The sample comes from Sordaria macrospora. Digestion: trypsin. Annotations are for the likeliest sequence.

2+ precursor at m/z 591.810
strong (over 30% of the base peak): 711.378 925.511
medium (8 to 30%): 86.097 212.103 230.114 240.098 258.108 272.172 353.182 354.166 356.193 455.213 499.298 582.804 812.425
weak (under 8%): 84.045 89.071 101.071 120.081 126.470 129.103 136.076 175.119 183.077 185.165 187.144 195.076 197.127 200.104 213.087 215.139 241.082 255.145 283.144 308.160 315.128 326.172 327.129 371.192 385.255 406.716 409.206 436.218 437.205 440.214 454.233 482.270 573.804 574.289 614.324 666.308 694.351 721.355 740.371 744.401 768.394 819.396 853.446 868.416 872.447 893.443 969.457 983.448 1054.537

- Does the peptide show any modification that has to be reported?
  No reportable modification.

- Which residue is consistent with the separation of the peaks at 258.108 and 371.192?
  The observed gap, 113.084, agrees with the residue mass of leucine or isoleucine (L/I), 113.084.

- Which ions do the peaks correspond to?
  711.378 -> y6; 925.511 -> y8; 499.298 -> y4; 582.804 -> p-H2O++; 812.425 -> y7; 86.097 -> imm(L/I); 240.098 -> b2-H2O; 258.108 -> b2; 356.193 -> y6++; 455.213 -> b4-NH3; 230.114 -> a2; 272.172 -> y2; 354.166 -> b3-NH3; 353.182 -> b3-H2O; 101.071 -> a1; 215.139 -> int(LT); 371.192 -> b3; 213.087 -> int(PD); 614.324 -> y5; 255.145 -> y2-NH3; 84.045 -> imm(E-H2O); 175.119 -> y1; 187.144 -> int(LT-CO); 241.082 -> b2-NH3; 454.233 -> b4-H2O; 327.129 -> int(PDN); 666.308 -> b6-H2O; 406.716 -> y7++; 440.214 -> int(PDNL); 385.255 -> y3; 694.351 -> y6-NH3; 893.443 -> b8-H2O; 197.127 -> int(LT-H2O); 482.270 -> y4-NH3

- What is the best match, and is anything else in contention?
  QELTPDNLPR
Assignment confidence: 0.99

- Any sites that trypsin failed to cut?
  Zero.

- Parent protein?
  Glutamate--tRNA ligase, mitochondrial (SMACR_01900, A0A8S8ZYM0), residues 352 to 361.

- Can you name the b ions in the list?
  b2 and b3.